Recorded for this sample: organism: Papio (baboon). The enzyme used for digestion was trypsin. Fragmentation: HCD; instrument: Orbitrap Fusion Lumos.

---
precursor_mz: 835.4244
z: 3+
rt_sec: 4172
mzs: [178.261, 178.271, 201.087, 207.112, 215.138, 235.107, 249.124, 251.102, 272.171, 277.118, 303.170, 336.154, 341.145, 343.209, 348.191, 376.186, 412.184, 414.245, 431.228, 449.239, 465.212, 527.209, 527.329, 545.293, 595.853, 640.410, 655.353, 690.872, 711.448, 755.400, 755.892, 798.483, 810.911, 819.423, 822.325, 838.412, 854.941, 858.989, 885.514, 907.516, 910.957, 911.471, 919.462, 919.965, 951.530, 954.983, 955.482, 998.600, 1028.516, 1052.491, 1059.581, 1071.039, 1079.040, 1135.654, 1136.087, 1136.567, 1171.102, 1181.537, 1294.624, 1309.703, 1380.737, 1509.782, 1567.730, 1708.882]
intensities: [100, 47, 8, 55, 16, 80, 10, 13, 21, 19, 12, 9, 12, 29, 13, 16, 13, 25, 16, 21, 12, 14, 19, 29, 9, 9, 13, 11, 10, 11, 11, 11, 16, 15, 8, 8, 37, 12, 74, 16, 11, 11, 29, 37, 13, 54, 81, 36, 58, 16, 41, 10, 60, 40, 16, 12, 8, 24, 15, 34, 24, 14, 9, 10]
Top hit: YALTFAEAQEAC[Propionamide]HLSSAIIAAPR
Posterior probability: 0.90
Modified residues: propionamide on C12 | Explained intensity: 66% | From protein: Neurocan core protein (NCAN, A0A0A0MXI6) | Observed mass: 2503.251 Da
Assigned peaks:
272.171,y2
343.209,y3
414.245,y4
527.329,y5
640.410,y6
711.448,y7
798.483,y8
885.514,y9
998.600,y10
1135.654,y11
1309.703,y12
655.353,y12^2+
1380.737,y13
690.872,y13^2+
1509.782,y14
755.400,y14^2+
819.423,y15^2+
1708.882,y16
854.941,y16^2+
919.462,y17^2+
954.983,y18^2+
1028.516,y19^2+
1079.040,y20^2+
1171.102,y22^2+
235.107,b2
348.191,b3
449.239,b4
810.911,y15-17^2+
910.957,y17-17^2+
431.228,b4-18
207.112,a2
201.087,int AE
215.138,int LT
249.124,int TF
919.965,y17^2+ 13C
955.482,y18^2+ 13C